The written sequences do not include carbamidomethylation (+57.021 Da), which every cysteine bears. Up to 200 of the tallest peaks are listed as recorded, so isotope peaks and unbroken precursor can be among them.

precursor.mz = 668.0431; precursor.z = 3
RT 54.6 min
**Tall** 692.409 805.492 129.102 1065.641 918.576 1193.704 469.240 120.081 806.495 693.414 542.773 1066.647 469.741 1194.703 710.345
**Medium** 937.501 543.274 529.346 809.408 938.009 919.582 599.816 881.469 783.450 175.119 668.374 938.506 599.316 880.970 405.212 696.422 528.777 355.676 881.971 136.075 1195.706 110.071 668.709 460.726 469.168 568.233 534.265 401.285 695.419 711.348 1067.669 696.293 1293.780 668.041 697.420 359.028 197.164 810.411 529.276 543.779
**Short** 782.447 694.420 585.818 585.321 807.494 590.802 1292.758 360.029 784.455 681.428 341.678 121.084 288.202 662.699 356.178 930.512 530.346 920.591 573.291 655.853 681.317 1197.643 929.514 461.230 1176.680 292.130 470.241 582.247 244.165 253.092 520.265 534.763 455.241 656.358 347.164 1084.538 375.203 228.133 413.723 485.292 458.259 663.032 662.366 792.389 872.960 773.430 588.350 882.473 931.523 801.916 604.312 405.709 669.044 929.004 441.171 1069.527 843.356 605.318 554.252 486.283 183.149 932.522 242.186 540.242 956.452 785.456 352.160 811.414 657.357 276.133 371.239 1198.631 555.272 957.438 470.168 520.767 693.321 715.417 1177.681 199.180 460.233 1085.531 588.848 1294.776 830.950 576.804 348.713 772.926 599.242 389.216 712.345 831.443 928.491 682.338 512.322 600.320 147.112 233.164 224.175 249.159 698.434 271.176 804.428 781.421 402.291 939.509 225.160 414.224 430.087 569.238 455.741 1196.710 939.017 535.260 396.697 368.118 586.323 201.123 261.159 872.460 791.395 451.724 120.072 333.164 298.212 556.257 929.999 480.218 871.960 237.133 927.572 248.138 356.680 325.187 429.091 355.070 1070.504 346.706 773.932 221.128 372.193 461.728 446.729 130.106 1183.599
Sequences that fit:
  KLTDDHVQFLIYQILR, very high, 99%
Formula: C93H148N24O25; Mass error: +1.4 ppm; Explained intensity: 73%; Protein: Mitogen-activated protein kinase 14 (MAPK14, Q16539); Residues: 121-136; Measured neutral mass: 2001.107 Da; Stretches of unproven order: T3-D4
Fragment annotation: imm. H at 110.071; imm. F at 120.081; imm. F M+1 at 121.084; imm. Y at 136.075; y1 at 175.119; b2-H2O at 224.175; b2-NH3 at 225.160; internal VQ at 228.133; internal FL-CO at 233.164; internal HV at 237.133; b2 at 242.186; internal QF-CO at 248.138; internal DH at 253.092; internal FL at 261.159; y2-NH3 at 271.176; internal QF at 276.133; y2 at 288.202; internal YQ at 292.130; y5^2 at 346.706; b6-NH3^2 at 347.164; internal DHV at 352.160; b6^2 at 355.676; b6^2 M+1 at 356.178; b6^2 M+2 at 356.680; internal DDH at 368.118; internal VQF at 375.203; internal QFL at 389.216; b7-NH3^2 at 396.697; y3 at 401.285; y3 M+1 at 402.291; b7^2 at 405.212; b4 at 458.259; b8-H2O^2 at 460.233; b8-NH3^2 at 460.726; b8-NH3^2 M+1 at 461.230; b8-NH3^2 M+2 at 461.728; internal TDDH at 469.168; b8^2 at 469.240; b8^2 M+1 at 469.741; internal TDDH M+1 at 470.168; b8^2 M+2 at 470.241; internal DHVQ at 480.218; y4-NH3 at 512.322; y4 at 529.346; y4 M+1 at 530.346; b9-NH3^2 at 534.265; b9-NH3^2 M+1 at 534.763; b9-NH3^2 M+2 at 535.260; b9^2 at 542.773; b9^2 M+1 at 543.274; b9^2 M+2 at 543.779; b5-H2O at 555.272; b5-NH3 at 556.257; b5 at 573.291; b10-NH3^2 at 590.802; b10^2 at 599.316; b10^2 M+1 at 599.816; b10^2 M+2 at 600.320; b11^2 at 655.853; b11^2 M+1 at 656.358; precursor-NH3^3 at 662.366; precursor-NH3^3 M+1 at 662.699; precursor-NH3^3 M+2 at 663.032; precursor^3 at 668.041; precursor^3 M+1 at 668.374; precursor^3 M+2 at 668.709; precursor^3 M+3 at 669.044; y5 at 692.409; b6-NH3 at 693.321; y5 M+1 at 693.414; y5 M+2 at 694.420; b6 at 710.345; b6 M+1 at 711.348; y11^2 at 715.417; y12^2 at 772.926; y12^2 M+1 at 773.430; y12^2 M+2 at 773.932; a7 at 781.421; b7-H2O at 791.395; b7-NH3 at 792.389; y6 at 805.492; y6 M+1 at 806.495; y6 M+2 at 807.494; b7 at 809.408; b7 M+1 at 810.411; b7 M+2 at 811.414; y14-H2O^2 at 871.960; y14-H2O^2 M+1 at 872.460; y14^2 at 880.970; y14^2 M+1 at 881.469; y14^2 M+2 at 881.971; y14^2 M+3 at 882.473; y7 at 918.576; y7 M+1 at 919.582; y7 M+2 at 920.591; y15-H2O^2 at 928.491; y15-NH3^2 at 929.004; y15^2 at 937.501; y15^2 M+1 at 938.009; y15^2 M+2 at 938.506; y8 at 1065.641; y8 M+1 at 1066.647; b9 at 1084.538; y9-NH3 at 1176.680; y9-NH3 M+1 at 1177.681; y9 at 1193.704; y9 M+1 at 1194.703; y9 M+2 at 1195.706; y9 M+3 at 1196.710; y10 at 1292.758

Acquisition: The sample under study is from Homo sapiens. Fragmentation was carried out by HCD.